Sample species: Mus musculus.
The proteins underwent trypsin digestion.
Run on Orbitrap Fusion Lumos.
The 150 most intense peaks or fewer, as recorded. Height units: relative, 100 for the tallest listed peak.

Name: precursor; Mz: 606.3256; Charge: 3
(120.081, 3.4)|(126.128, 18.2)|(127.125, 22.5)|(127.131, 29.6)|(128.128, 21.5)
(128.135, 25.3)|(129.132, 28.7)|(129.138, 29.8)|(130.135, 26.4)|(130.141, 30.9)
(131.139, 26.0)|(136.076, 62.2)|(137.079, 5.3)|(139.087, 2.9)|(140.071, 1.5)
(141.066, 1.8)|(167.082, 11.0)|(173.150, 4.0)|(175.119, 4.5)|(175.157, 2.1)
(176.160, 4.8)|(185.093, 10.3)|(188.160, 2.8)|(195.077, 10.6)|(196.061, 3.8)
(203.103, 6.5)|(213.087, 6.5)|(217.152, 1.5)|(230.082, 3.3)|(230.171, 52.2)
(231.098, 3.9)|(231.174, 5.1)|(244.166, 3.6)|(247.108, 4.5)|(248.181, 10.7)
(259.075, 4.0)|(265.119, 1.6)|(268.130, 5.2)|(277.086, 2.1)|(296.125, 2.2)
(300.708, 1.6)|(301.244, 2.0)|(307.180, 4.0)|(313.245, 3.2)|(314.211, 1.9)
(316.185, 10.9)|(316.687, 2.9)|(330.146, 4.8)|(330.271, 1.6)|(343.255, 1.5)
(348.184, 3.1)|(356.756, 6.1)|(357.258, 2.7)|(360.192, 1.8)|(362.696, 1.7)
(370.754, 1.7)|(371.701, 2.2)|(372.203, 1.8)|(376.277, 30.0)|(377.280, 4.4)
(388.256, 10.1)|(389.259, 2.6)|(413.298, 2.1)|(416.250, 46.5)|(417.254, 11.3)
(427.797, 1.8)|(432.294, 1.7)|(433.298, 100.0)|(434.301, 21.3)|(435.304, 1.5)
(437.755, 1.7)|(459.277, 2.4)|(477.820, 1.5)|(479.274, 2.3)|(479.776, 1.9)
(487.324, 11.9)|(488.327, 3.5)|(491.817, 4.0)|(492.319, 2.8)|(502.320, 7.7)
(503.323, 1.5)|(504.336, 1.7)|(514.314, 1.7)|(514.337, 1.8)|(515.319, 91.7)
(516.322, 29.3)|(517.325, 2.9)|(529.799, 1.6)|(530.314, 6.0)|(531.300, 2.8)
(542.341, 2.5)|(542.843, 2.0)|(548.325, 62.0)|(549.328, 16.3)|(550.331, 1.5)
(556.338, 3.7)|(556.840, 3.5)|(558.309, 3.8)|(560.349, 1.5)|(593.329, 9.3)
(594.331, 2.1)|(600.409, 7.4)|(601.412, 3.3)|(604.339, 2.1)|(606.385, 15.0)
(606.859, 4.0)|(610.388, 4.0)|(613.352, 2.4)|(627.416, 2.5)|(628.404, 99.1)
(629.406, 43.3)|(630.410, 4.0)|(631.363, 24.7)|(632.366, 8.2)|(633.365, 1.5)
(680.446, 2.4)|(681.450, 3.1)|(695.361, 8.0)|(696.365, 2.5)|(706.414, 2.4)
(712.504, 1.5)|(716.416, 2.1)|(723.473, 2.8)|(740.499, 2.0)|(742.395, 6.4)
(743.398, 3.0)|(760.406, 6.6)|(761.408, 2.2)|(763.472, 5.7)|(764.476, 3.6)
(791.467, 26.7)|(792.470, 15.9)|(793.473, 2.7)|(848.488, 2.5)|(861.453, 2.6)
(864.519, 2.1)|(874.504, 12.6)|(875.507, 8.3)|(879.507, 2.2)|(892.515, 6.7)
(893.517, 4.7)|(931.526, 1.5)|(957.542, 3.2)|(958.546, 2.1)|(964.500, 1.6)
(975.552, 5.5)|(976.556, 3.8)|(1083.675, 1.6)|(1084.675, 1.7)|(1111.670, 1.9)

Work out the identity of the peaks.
[(376.277, "y1"), (433.298, "y2"), (217.152, "y2^2"), (548.325, "y3"), (695.361, "y4"), (348.184, "y4^2"), (416.250, "b1"), (515.319, "b2"), (628.404, "b3"), (791.467, "b4"), (892.515, "b5"), (530.314, "y3-H2O"), (531.300, "y3-NH3"), (631.363, "y4-CH4SO"), (316.185, "y4-CH4SO^2"), (760.406, "y5-CH4SO"), (861.453, "y6-CH4SO"), (610.388, "b3-H2O"), (874.504, "b5-H2O"), (975.552, "b6-H2O"), (388.256, "a1"), (487.324, "a2"), (600.409, "a3"), (763.472, "a4"), (864.519, "a5"), (185.093, "internal TT-H2O"), (203.103, "internal TT"), (213.087, "internal TE-H2O"), (231.098, "internal TE"), (247.108, "internal YT-H2O"), (259.075, "internal EM[Oxidation]-H2O"), (265.119, "internal YT"), (277.086, "internal EM[Oxidation]"), (136.076, "imm. Y"), (230.171, "cleaved tag"), (126.128, "tag reporter"), (127.125, "tag reporter"), (127.131, "tag reporter"), (128.128, "tag reporter"), (128.135, "tag reporter"), (129.132, "tag reporter"), (129.138, "tag reporter"), (130.135, "tag reporter"), (130.141, "tag reporter"), (131.139, "tag reporter"), (137.079, "imm. Y+i"), (231.174, "cleaved tag+i"), (316.687, "y4-CH4SO^2+i"), (377.280, "y1+i"), (389.259, "a1+i"), (417.254, "b1+i"), (434.301, "y2+i"), (435.304, "y2+2i"), (488.327, "a2+i"), (516.322, "b2+i"), (517.325, "b2+2i"), (549.328, "y3+i"), (550.331, "y3+2i"), (601.412, "a3+i"), (629.406, "b3+i"), (630.410, "b3+2i"), (632.366, "y4-CH4SO+i"), (633.365, "y4-CH4SO+2i"), (696.365, "y4+i"), (761.408, "y5-CH4SO+i"), (764.476, "a4+i"), (792.470, "b4+i"), (793.473, "b4+2i"), (875.507, "b5-H2O+i"), (893.517, "b5+i"), (976.556, "b6-H2O+i")]

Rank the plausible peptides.
- [TMT6plex]-WVIYTTEM[Oxidation]N[Deamidated]GK[TMT6plex] - 0.99

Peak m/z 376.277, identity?
The annotation at m/z 376.277 is y1, which stands for the last residue (K), charge 1+.